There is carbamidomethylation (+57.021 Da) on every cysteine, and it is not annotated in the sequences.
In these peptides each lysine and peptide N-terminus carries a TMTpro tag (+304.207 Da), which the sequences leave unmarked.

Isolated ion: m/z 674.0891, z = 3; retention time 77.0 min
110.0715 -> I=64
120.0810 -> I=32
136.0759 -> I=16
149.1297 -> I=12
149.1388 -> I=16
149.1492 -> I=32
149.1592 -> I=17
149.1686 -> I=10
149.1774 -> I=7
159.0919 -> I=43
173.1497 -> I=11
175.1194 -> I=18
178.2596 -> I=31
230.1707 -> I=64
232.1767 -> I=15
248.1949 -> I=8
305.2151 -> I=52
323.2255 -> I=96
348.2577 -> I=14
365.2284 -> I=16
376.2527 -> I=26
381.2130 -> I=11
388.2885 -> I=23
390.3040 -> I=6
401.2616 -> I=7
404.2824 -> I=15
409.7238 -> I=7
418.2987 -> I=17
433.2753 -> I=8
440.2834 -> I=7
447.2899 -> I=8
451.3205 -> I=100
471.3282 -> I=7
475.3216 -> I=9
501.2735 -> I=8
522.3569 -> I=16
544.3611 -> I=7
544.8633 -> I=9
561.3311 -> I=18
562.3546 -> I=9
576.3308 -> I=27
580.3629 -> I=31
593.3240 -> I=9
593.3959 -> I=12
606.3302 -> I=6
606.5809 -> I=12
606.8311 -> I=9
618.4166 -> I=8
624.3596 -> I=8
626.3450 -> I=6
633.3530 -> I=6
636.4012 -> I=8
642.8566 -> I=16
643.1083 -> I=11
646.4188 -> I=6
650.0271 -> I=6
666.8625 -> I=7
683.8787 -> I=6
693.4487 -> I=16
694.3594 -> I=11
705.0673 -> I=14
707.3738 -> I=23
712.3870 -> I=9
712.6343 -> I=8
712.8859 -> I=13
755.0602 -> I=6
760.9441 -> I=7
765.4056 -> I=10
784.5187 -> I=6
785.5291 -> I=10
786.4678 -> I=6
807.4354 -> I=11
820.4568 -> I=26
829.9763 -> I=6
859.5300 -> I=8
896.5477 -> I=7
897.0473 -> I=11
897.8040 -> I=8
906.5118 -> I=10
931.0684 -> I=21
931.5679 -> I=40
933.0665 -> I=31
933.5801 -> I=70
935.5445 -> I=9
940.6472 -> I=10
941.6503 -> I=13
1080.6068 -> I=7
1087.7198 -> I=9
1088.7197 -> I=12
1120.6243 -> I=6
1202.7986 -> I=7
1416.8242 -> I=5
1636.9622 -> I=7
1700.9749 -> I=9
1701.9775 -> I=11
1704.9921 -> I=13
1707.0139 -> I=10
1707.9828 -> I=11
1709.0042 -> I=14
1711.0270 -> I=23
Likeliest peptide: AAEMLLFGKK
Probability correct: 0.99
Other possibilities: none found
Modifications: only the fixed ones
Chemical formula: C75[13C]21H161N15[15N]6O22S
Calculated mass: 2019.2372 Da
Precursor mass error: +4.1 ppm
Explained intensity: 22%
Bond coverage: 8 of 9
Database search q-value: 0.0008
Order not shown by the fragments: G8-K9
Peak assignments: imm F 120.0810 | whole tag 305.2151 | a1 348.2577 | b1 376.2527 | b2 447.2899 | y1 451.3205 | y4^2+ 544.3611 | y4^2+ isotope 544.8633 | b3 576.3308 | b4 707.3738 | b5 820.4568 | y3 940.6472 | b7 1080.6068 | y4 1087.7198 | y4 isotope 1088.7197

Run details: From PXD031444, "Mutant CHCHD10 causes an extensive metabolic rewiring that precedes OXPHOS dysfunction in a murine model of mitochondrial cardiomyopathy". The sample was sourced from Mus musculus. Recorded for this sample: material: heart. The enzyme used for digestion was trypsin. The mass spectrometer used was Orbitrap Fusion Lumos, with HCD as the fragmentation method.